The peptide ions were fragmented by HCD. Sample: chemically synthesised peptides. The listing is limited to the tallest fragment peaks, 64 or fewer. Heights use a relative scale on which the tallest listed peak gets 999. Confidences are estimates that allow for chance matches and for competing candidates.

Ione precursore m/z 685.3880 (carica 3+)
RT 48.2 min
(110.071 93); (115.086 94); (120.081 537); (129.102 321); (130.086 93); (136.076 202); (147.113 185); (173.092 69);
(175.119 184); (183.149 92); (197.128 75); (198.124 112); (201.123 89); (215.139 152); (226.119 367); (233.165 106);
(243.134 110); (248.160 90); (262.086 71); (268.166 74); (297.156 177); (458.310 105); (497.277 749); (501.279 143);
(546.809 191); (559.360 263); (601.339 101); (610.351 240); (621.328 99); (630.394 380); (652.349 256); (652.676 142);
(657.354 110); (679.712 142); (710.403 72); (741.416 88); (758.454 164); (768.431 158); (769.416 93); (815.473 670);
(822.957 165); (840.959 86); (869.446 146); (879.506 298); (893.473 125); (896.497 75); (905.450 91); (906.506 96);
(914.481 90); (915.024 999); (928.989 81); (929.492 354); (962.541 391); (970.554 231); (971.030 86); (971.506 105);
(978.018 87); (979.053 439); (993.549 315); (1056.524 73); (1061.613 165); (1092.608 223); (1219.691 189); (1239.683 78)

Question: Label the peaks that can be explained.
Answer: 175.119 (y1 +R) | 458.310 (y4 +AVL) | 559.360 (y5 +T) | 630.394 (y6 +A) | 758.454 (y7 +Q) | 815.473 (y8 +G) | 962.541 (y9 +F) | 1061.613 (y10 +V) | 822.957 (y15++) | 879.506 (y16++ +L) | 915.024 (y17++ +A) | 610.351 (y17+++) | 979.053 (y18++ +Q) | 226.119 (b2 +PQ) | 297.156 (b3 +A) | 993.549 (b9) | 497.277 (b9++) | 1092.608 (b10 +V) | 546.809 (b10++) | 1239.683 (b11 +F) | 906.506 (y17-NH3++) | 198.124 (a2) | 679.712 (precursor-NH3+++) | 173.092 (internal-AT) | 120.081 (F immonium)

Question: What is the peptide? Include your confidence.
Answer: {"PQALARQLDVFGQATAVLR": "99%"}